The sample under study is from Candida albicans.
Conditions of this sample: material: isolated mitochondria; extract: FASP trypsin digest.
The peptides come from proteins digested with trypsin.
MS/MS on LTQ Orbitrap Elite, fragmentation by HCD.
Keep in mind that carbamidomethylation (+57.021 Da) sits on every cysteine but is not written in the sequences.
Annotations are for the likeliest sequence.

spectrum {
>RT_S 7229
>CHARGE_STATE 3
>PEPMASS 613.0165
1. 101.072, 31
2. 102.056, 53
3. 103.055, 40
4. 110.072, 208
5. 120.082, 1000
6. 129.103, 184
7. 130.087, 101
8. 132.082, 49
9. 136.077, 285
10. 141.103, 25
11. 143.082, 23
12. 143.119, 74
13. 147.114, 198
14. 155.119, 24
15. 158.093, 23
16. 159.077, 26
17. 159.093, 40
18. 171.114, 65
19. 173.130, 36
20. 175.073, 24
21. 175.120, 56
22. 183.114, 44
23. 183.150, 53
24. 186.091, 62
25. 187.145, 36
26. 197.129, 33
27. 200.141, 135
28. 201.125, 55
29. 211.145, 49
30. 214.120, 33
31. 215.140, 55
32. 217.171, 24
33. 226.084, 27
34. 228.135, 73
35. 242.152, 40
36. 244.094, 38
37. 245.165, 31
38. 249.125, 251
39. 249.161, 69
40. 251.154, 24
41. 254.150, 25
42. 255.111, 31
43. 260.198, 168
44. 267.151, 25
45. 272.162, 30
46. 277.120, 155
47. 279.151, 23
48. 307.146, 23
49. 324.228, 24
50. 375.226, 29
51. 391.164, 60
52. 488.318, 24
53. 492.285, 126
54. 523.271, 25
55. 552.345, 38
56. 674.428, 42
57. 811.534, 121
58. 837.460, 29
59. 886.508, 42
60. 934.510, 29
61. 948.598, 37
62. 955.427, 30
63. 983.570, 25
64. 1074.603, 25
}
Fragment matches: y1 (147.114), y2 (260.198), y3 (375.226), y7 (811.534), y8 (948.598), b2 (277.120), b3 (391.164), y1-H2O (129.103), y1-NH3 (130.087), b15-NH3++ (837.460), a2 (249.125), int(AS) (159.077), int(SI-CO) (173.130), int(SI-H2O) (183.114), int(PI-CO) (183.150), int(NI-CO) (200.141), int(SI) (201.125), int(PI) (211.145), int(EN-H2O) (226.084), int(NI) (228.135), int(EN) (244.094), int(IH) (251.154), int(ASI-H2O) (254.150), int(ASI) (272.162), int(PIL) (324.228), int(PILLD) (552.345), immonium E (102.056), immonium H (110.072), immonium F (120.082)
Top candidate: FENINASIHPILLDLK (90%)
PTMs: none
Molecular formula: C85H137N21O24
Theoretical neutral mass: 1836.0145 Da
Precursor mass error: +7.1 ppm
Explained intensity: 67%
Bond coverage: 7 of 15
Protein: ATP-dependent RNA helicase SUV3, mitochondrial (SUV3, Q59TB2)
Protein's organism: Candida albicans
Neutral mass: 1836.028 Da
Order not shown by the fragments: F1-E2, I4-I8, P10-L13